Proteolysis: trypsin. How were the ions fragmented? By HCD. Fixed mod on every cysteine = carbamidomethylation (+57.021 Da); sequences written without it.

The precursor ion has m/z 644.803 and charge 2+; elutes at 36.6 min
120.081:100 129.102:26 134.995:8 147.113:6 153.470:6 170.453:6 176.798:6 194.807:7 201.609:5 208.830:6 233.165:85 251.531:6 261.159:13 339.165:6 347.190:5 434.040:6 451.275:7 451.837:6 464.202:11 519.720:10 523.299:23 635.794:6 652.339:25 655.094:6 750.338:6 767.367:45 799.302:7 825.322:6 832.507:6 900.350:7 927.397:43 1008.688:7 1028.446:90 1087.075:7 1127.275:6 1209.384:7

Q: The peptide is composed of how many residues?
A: Number of residues: 10.

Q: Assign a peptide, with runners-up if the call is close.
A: FLTCDEYRGK (99%)

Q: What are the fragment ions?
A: 120.081 is Imm-F, 1028.446 is y8, 233.165 is a2, 767.367 is y6, 927.397 is y7, 129.102 is y1-H2O, 652.339 is y5, 523.299 is y4, 261.159 is b2, 464.202 is y7^2+, 750.338 is y6-NH3, 635.794 is precursor-H2O^2+, 147.113 is y1